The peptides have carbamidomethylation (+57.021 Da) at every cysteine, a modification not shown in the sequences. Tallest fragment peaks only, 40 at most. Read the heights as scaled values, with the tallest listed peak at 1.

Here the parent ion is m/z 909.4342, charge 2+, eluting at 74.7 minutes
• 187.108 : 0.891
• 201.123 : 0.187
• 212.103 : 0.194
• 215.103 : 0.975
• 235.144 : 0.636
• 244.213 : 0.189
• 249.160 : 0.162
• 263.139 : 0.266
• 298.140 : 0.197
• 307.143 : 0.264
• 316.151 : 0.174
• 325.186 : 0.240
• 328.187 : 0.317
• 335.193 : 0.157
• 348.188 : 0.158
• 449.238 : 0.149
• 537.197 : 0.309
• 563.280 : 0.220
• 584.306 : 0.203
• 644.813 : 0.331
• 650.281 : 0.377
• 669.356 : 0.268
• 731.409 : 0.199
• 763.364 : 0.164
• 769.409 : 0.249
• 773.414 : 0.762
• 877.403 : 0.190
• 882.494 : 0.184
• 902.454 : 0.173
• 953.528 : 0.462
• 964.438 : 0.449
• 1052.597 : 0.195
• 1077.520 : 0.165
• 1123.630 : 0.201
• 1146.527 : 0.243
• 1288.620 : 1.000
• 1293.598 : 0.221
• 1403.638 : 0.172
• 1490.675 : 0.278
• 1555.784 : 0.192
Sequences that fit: {"DVLSDPNLSNILDDCK": "99%"}
Modifications: only the fixed ones
Formula: C75H124N20O30S
Calculated mass: 1816.8513 Da
Precursor error: +1.4 ppm
Explained intensity: 56%
Bonds covered: 11 of 15
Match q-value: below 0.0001
Protein match: Pelota protein, putative (EHI_019600, C4MA46)
Taxon: Entamoeba histolytica
Measured neutral mass: 1816.854 Da
Assignments:
a2: 187.108
internal LS: 201.123
internal PN: 212.103
b2: 215.103
internal LSD-H2O: 298.140
y2: 307.143
internal LSD: 316.151
internal PNL: 325.186
b3: 328.187
y4: 537.197
y11++: 644.813
y5: 650.281
y6: 763.364
y7: 877.403
y8: 964.438
y9: 1077.520
y11: 1288.620
y12: 1403.638
y13: 1490.675
Further peaks fit a co-eluting peptide: ALQENLIGGYGTDVFDEEPINTSNK/3 at m/z 908.77, with y3 348.188, y4 449.238, y5 563.280, b6 669.356, y7 773.414, y8 902.454, y10 1146.527, y11 1293.598

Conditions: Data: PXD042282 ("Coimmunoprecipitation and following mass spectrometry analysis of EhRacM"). Organism(s): Entamoeba histolytica HM-1:IMSS. Conditions of this sample: strain: HM-1:IMSS; material: trophozoites; genotype: HA-EhRacM overexpression; treatment: DSP crosslinking; medium: BIS medium; extract: anti-HA co-immunoprecipitation eluate. Protein digestion was performed with trypsin. Acquired on Orbitrap Fusion Lumos.